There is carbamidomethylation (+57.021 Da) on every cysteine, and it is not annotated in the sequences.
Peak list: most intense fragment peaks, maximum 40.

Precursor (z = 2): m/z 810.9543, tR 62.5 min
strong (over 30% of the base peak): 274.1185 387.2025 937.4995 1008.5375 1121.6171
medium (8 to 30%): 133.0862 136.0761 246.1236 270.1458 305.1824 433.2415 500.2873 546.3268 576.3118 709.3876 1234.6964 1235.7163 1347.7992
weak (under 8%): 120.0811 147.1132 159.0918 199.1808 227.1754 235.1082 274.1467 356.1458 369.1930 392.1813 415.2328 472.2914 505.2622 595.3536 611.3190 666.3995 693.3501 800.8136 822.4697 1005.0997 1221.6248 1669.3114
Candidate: SWLLLADIYIQSAK
Posterior probability: 0.99
Molecular formula: C77H121N17O21
Precursor mass error: +1.1 ppm
Matched intensity: 82%
Cleavages seen: 11 of 13
Protein match: Tetratricopeptide repeat protein 21B (TTC21B, Q7Z4L5)
Residues the ladder does not order: S1-W2, S12-A13
Peak identities: 136.0761: imm(Y), 147.1132: y1, 159.0918: imm(W), 199.1808: int LL-CO, 227.1754: int LL, 246.1236: a2, 274.1185: b2, 305.1824: y3, 369.1930: b3-H2O, 387.2025: b3, 392.1813: int DIY, 415.2328: y4-H2O, 433.2415: y4, 472.2914: a4, 500.2873: b4, 505.2622: int DIYI, 546.3268: y5, 666.3995: b6-H2O, 709.3876: y6, 822.4697: y7, 937.4995: y8, 1008.5375: y9, 1121.6171: y10, 1234.6964: y11, 1347.7992: y12

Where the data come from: The material is from Homo sapiens. Protease: trypsin. Fragmentation: HCD.